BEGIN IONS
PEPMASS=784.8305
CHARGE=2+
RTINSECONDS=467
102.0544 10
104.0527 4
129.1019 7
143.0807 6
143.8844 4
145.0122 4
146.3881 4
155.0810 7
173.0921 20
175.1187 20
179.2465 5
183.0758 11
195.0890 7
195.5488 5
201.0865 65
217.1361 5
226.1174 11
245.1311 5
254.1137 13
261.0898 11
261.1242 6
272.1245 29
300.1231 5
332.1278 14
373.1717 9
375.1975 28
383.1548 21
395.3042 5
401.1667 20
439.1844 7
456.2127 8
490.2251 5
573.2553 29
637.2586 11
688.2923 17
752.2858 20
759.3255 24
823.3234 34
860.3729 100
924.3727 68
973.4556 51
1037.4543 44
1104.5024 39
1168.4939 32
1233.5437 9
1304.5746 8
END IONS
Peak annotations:
175.1187: y1
375.1975: y3
490.2251: y4
637.2586: y5
752.2858: y6
823.3234: y7
924.3727: y8
1037.4543: y9
1168.4939: y10
201.0865: b2
272.1245: b3
401.1667: b4
688.2923: y6-CH4SO
759.3255: y7-CH4SO
860.3729: y8-CH4SO
973.4556: y9-CH4SO
1104.5024: y10-CH4SO
1233.5437: y11-CH4SO
1304.5746: y12-CH4SO
183.0758: b2-H2O
254.1137: b3-H2O
383.1548: b4-H2O
102.0544: a1
173.0921: a2
373.1717: a4
143.0807: int(AA)
217.1361: int(ML-CO)
245.1311: int(ML)
261.0898: int(EM)
332.1278: int(AEM)
104.0527: imm(M)
Potential peptides:
- EAAEMLTADM[+15.9949]DAER 99%
PTMs: oxidation on M10 | Theoretical neutral mass: 1567.6494 Da | Precursor neutral mass: 1567.646 Da

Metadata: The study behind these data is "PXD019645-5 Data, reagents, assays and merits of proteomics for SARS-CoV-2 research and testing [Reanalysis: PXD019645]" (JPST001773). The protein sample was treated with trypsin for digestion. MS used: Orbitrap Fusion Lumos.